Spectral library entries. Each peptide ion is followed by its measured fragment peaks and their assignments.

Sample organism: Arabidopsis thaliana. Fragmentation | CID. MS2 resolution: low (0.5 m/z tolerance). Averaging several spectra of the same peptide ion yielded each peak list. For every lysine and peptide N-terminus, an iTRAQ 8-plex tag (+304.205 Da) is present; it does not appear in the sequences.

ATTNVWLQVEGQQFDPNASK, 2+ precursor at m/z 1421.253
451.40|6[y1] 538.34|3[y2] 584.47|3 585.49|2 609.34|2[y3] 692.35|6[b4]
693.41|2[b4 M+1] 704.57|3 705.42|2 717.53|4 763.59|2 773.58|2
784.45|2 791.52|17[b5] 792.57|4[b5 M+1] 802.42|5[y5-H2O] 803.59|4[y5-H2O M+1] 804.99|3
819.68|12 820.46|100[y5] 821.42|25[y5 M+1] 822.55|4 933.55|3 934.48|2
935.47|7[y6] 936.42|2[y6 M+1] 948.70|2 949.77|2 978.62|5 1062.74|2
1082.53|5[y7] 1083.34|2[y7 M+1] 1090.61|20[b7] 1091.62|7[b7 M+1] 1092.70|2 1174.72|2
1175.55|2 1193.21|2 1193.93|5 1194.72|3 1210.46|3[y8] 1218.64|15[b8]
1219.69|5[b8 M+1] 1246.71|3 1273.95|2 1303.81|2 1317.03|2 1317.78|17[b9]
1318.77|9[b9 M+1] 1319.80|3 1321.79|2 1329.75|2 1330.69|3 1360.54|2
1361.63|2 1378.82|2 1379.67|2 1389.88|4 1395.61|21[y10] 1396.69|10[y10 M+1]
1397.77|3 1402.56|4 1403.66|14 1404.42|9 1405.30|2 1446.75|11[b10]
1447.77|6[b10 M+1] 1448.89|2 1503.74|3[b11] 1506.77|2[y11-H2O] 1507.85|2[y11-H2O M+1] 1524.69|8[y11]
1525.71|5[y11 M+1] 1546.86|2 1623.74|6[y12] 1624.86|5[y12 M+1] 1631.93|11[b12] 1632.78|4[b12 M+1]
1633.92|2 1733.72|2[y13-H2O] 1734.83|5[y13-NH3] 1735.77|4[y13-NH3 M+1] 1736.95|2 1752.01|2
1753.02|3 1759.84|8[b13] 1760.91|6[b13 M+1] 1761.99|2 1863.07|2 1864.23|2
1864.99|6[y14] 1866.04|4[y14 M+1] 1866.97|2 1879.28|2 1880.21|1 1890.12|2
1907.07|8[b14] 1908.08|10[b14 M+1] 1909.31|2 1987.54|2
Estimated confidence: almost certain, 99%